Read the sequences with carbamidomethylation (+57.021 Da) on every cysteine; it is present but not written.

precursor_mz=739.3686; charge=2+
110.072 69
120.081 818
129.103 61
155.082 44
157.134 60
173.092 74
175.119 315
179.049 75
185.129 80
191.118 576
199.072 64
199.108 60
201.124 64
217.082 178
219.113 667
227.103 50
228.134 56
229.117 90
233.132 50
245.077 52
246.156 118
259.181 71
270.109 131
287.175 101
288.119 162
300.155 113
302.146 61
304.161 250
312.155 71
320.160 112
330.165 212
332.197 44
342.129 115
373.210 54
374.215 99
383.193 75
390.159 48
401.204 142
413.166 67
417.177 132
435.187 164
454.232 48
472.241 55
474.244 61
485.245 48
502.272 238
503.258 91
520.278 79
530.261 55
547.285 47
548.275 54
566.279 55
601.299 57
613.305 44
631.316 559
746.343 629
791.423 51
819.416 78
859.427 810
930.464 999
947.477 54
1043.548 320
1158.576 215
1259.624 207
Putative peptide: FATDLALDEQQAR (99%)
Monoisotopic mass: 1476.7209 Da | Error: +1.2 ppm | Explained intensity: 83% | Bond coverage: 11 of 12 | Precursor neutral mass: 1476.723 Da | Residues the ladder does not order: F1-A2
Marked peaks: imm. F (120.08), internal AT-H2O (155.08), internal LA-CO (157.13), internal AT (173.09), y1 (175.12), internal LA (185.13), a2 (191.12), internal TD-H2O (199.07), internal DL-CO (201.12), internal TD (217.08), b2 (219.11), internal DL (229.12), internal DE (245.08), y2 (246.16), internal ATD-H2O (270.11), internal ATD (288.12), internal DLA (300.16), b3-H2O (302.15), internal TDL-H2O (312.16), b3 (320.16), internal TDL (330.17), y3 (374.22), internal ATDL (401.20), b4-H2O (417.18), b4 (435.19), y4-NH3 (485.25), y4 (502.27), a5 (520.28), b5-H2O (530.26), b5 (548.28), b6-H2O (601.30), y5-H2O (613.31), y5 (631.32), y6 (746.34), y7 (859.43), y8 (930.46), y9 (1043.55), y10 (1158.58), y11 (1259.62)

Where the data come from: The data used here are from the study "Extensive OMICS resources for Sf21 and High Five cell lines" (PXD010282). Species in the dataset: Spodoptera frugiperda and Trichoplusia ni. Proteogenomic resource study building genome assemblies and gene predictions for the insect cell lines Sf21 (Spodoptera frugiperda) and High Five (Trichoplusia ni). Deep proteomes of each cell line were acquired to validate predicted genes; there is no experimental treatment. Sample details: strain: Sf21; material: cells; extract: tryptic peptides, high pH reversed-phase prefractionated; method: MaxQuant Andromeda peak list, HCD FTMS. Enzymatic digestion was performed using trypsin. Fragments with a clear isotope pattern were recalculated as singly charged ions.